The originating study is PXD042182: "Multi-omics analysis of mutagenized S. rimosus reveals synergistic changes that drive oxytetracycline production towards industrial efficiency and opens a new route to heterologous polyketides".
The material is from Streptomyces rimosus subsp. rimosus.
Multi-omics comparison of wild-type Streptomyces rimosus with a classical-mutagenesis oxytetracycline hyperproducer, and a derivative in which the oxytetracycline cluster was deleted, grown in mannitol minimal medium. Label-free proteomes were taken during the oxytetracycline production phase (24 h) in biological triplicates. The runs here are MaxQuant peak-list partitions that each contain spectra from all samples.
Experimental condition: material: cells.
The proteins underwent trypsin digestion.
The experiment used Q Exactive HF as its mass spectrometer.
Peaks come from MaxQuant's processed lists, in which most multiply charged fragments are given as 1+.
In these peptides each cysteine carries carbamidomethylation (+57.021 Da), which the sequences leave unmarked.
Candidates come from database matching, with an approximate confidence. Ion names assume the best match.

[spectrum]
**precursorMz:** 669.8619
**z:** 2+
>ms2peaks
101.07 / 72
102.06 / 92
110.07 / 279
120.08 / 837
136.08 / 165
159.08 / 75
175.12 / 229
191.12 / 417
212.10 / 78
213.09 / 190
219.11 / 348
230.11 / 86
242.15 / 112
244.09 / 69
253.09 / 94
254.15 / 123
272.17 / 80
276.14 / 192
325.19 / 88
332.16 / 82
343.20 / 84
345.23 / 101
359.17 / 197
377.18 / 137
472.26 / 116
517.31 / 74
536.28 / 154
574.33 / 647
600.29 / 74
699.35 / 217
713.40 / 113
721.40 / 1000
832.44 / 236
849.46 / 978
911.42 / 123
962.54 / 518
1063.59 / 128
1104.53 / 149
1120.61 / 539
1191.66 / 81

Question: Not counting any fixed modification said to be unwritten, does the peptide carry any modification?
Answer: The answer is no.

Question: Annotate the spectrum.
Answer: y1 +R at 175.12, y3 +GL at 345.23, y5 +TA at 517.31, y6 +G at 574.33, y7 +F at 721.40, y8 +Q at 849.46, y9 +L at 962.54, y10 +T at 1063.59, y11 +G at 1120.61, y12 +A at 1191.66, b2 +FA at 219.11, b3 +G at 276.14, b4 +T at 377.18, y8-NH3 at 832.44, b4-H2O at 359.17, b5-H2O at 472.26, a2 at 191.12, GT internal at 159.08, AGT-H2O internal at 212.10, AGT internal at 230.11, LQ internal at 242.15, TLQ-H2O internal at 325.19, TLQ internal at 343.20, Q immonium at 101.07, F immonium at 120.08

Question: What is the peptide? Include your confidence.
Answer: FAGTLQFGTAGLR
Conf.: 0.99